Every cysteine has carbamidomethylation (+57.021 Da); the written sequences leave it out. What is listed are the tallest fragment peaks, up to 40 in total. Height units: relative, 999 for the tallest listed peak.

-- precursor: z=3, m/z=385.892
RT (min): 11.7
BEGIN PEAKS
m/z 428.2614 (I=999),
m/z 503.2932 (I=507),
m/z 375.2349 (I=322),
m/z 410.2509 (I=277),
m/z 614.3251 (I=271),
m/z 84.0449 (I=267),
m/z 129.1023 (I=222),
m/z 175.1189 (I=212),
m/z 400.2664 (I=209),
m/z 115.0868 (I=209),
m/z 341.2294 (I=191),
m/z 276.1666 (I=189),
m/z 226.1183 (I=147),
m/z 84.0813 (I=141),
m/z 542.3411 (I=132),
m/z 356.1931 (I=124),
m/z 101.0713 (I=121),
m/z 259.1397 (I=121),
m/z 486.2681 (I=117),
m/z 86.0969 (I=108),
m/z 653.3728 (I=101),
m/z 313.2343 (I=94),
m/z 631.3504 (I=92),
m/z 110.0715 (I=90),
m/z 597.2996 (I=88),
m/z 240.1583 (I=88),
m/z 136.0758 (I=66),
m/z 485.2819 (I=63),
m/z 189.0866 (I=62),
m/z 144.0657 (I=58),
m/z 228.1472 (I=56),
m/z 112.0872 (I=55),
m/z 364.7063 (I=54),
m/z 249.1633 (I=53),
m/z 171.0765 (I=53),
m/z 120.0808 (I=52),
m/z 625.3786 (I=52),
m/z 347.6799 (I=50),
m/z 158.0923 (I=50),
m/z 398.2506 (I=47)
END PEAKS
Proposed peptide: RALSPQQVTR
Confidence: 99%
Not ruled out: none close
Modified residues: none | Formula: C48H86N18O15 | Matched intensity: 77% | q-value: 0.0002 | Protein's organism: Homo sapiens | Precursor neutral mass: 1154.654 Da
Fragment matches:
m/z 84.0449: Imm-Q-NH3
m/z 86.0969: Imm-L/I
m/z 101.0713: Imm-Q
m/z 112.0872: Imm-R-NH3
m/z 158.0923: y1-NH3
m/z 175.1189: y1
m/z 226.1183: int(PQ)
m/z 228.1472: b2
m/z 259.1397: y2-NH3
m/z 276.1666: y2
m/z 313.2343: a3
m/z 341.2294: b3
m/z 356.1931: y6-NH3²⁺
m/z 364.7063: y6²⁺
m/z 375.2349: y3
m/z 400.2664: a4
m/z 410.2509: b4-H2O
m/z 428.2614: b4
m/z 485.2819: y4-H2O
m/z 486.2681: y4-NH3
m/z 503.2932: y4
m/z 614.3251: y5-NH3
m/z 625.3786: a6
m/z 631.3504: y5
m/z 653.3728: b6

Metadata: Organism: Homo sapiens. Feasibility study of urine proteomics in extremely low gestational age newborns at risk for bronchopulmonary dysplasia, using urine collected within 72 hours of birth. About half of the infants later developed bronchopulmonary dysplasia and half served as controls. Recorded for this sample: material: urine; time: within 72 hours of birth; extract: MStern Blotting tryptic digest. Peptides were produced with trypsin as the protease. Instrument used: Q Exactive. Fragmentation used: HCD.